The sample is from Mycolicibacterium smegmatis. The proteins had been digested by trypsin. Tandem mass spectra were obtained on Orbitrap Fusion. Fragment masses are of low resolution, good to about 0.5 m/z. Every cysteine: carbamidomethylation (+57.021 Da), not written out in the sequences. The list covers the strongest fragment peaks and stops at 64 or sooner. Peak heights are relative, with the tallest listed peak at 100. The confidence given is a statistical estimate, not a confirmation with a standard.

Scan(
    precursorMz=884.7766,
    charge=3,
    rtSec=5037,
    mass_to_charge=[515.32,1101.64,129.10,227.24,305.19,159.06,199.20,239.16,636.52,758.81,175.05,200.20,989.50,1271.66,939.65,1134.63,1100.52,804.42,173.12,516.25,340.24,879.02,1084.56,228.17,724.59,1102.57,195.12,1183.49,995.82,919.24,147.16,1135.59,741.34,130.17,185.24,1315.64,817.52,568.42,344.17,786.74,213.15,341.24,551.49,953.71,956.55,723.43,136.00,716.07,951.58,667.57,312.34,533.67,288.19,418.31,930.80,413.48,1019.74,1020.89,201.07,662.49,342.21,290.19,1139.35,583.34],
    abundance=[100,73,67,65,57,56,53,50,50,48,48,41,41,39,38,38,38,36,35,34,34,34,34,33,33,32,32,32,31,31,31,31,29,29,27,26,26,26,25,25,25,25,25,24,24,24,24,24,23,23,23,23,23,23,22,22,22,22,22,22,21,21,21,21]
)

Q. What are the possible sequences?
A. HTGSGTTVLDDVVVHDDELFPLGTK
Estimated confidence: 99%

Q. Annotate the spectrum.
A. y5 = 515.32; y1-H2O = 129.10; y3 = 305.19; b2 = 239.16; y11 2+ = 636.52; y11 = 1271.66; b18 2+ = 939.65; y10 = 1134.63; y5 13C = 516.25; prec-H2O 3+ = 879.02; b11 = 1084.56; b12 = 1183.49; b19 2+ = 995.82; y1 = 147.16; b8 = 741.34; b16 2+ = 817.52; y22 3+ = 786.74; y17 2+ = 956.55; b8-H2O = 723.43; b10-H2O = 951.58; y3-NH3 = 288.19; y4 = 418.31; y9 = 1019.74; y6 = 662.49; b12-H2O 2+ = 583.34